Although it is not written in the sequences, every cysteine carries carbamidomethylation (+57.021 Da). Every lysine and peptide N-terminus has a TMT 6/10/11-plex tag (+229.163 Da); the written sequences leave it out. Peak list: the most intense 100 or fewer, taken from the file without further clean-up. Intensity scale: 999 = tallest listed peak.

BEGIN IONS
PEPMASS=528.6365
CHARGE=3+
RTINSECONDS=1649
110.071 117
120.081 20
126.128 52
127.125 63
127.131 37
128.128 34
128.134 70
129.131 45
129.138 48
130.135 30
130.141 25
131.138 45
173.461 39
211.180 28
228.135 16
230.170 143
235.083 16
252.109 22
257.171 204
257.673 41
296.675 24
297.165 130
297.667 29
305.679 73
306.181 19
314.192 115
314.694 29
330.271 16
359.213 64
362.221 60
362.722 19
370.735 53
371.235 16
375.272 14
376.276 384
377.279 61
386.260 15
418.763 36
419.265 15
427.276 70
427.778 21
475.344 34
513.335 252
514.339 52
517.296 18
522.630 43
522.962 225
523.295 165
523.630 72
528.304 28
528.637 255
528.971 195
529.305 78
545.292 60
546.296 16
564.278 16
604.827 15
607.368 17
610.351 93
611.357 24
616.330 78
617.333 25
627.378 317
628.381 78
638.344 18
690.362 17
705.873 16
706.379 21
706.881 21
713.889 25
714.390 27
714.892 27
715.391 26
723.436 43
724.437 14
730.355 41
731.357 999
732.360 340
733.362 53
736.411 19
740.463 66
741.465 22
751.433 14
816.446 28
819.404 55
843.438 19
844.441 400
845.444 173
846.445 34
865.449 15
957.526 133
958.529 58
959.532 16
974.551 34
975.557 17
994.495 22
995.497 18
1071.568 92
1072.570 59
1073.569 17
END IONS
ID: EWADILNHK
Confidence: 0.99
Lower-ranked matches: none
Mods: only the fixed ones
Molecular formula: C67[13C]8H116N16[15N]2O19
Matched intensity: 88%
Bonds covered: 8 of 8
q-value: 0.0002
Source protein: Dynein axonemal heavy chain 8 (DNAH8, Q96JB1)
Residues the ladder does not order: none
Peak annotations: 110.07 imm. H, 126.13 tag reporter, 127.13 tag reporter, 127.13 tag reporter, 128.13 tag reporter, 128.13 tag reporter, 129.13 tag reporter, 129.14 tag reporter, 130.14 tag reporter, 130.14 tag reporter, 131.14 tag reporter, 228.14 internal LN, 230.17 tag ion, 252.11 internal NH, 257.17 y2++, 257.67 y2++ isotope, 305.68 y3-NH3++, 306.18 y3-NH3++ isotope, 314.19 y3++, 314.69 y3++ isotope, 359.21 b1, 362.22 y4-NH3++, 362.72 y4-NH3++ isotope, 370.74 y4++, 371.24 y4++ isotope, 376.28 y1, 377.28 y1 isotope, 418.76 y5-NH3++, 419.27 y5-NH3++ isotope, 427.28 y5++, 427.78 y5++ isotope, 513.34 y2, 514.34 y2 isotope, 517.30 a2, 522.63 precursor-H2O+++, 522.96 precursor-NH3+++, 523.30 precursor-NH3+++ isotope, 523.63 precursor-NH3+++ 2nd isotope, 528.64 precursor+++, 528.97 precursor+++ isotope, 529.31 precursor+++ 2nd isotope, 545.29 b2, 546.30 b2 isotope, 610.35 y3-NH3, 611.36 y3-NH3 isotope, 616.33 b3, 617.33 b3 isotope, 627.38 y3, 628.38 y3 isotope, 723.44 y4-NH3, 724.44 y4-NH3 isotope, 731.36 b4, 732.36 b4 isotope, 733.36 b4 2nd isotope, 740.46 y4, 741.47 y4 isotope, 816.45 a5, 844.44 b5, 845.44 b5 isotope, 846.45 b5 2nd isotope, 957.53 b6, 958.53 b6 isotope, 959.53 b6 2nd isotope, 1071.57 b7, 1072.57 b7 isotope, 1073.57 b7 2nd isotope

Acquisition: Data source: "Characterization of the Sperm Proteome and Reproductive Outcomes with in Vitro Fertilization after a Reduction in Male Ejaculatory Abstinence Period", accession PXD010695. The analysed material came from Homo sapiens. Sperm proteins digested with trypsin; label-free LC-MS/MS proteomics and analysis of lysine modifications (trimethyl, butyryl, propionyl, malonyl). Sample details: material: sperm from semen; clinical group: normal. Digestion of the proteins employed trypsin. The fragmentation method was HCD, and the measurements were made on Orbitrap Fusion.